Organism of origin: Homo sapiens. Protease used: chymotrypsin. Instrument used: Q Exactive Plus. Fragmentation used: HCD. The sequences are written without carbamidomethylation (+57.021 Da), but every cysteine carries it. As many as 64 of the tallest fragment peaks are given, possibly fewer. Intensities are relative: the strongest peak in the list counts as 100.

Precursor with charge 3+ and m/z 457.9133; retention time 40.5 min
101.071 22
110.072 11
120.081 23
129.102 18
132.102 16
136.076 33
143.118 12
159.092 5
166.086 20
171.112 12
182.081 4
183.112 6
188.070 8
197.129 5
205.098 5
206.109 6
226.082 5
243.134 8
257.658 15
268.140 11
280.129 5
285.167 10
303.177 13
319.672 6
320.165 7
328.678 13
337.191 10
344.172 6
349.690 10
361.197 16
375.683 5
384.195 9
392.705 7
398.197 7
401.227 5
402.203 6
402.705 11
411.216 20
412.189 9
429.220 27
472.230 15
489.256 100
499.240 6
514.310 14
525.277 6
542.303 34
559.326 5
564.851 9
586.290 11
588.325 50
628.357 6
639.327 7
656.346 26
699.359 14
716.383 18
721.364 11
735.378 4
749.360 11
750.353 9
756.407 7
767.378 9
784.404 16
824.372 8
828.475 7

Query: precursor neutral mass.
From (m/z − 1.00728) × 3 we get 1370.718 Da.

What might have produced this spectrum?
1) QRGSLNQVQRW | 0.99

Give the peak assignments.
[(101.07, "a1"), (159.09, "imm W"), (205.10, "y1"), (206.11, "b4-H2O 2+"), (268.14, "b2-NH3"), (285.17, "b2"), (319.67, "b6-H2O 2+"), (320.17, "b6-NH3 2+"), (328.68, "b6 2+"), (344.17, "y2-NH3"), (361.20, "y2"), (384.20, "b7-NH3 2+"), (392.71, "b7 2+"), (401.23, "a4"), (412.19, "b4-NH3"), (429.22, "b4"), (472.23, "y3-NH3"), (489.26, "y3"), (514.31, "a5"), (525.28, "b5-NH3"), (542.30, "b5"), (588.33, "y4"), (639.33, "b6-NH3"), (656.35, "b6"), (699.36, "y5-NH3"), (716.38, "y5"), (756.41, "a7"), (767.38, "b7-NH3"), (784.40, "b7")]

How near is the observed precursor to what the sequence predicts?
m/z calculated: 457.9129. Resulting error: +1.0 ppm.

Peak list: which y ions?
y1, y2, y3, y4 and y5.

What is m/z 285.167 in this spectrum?
The identity of the m/z 285.167 peak is b2: the first 2 residues (QR), charge 1+.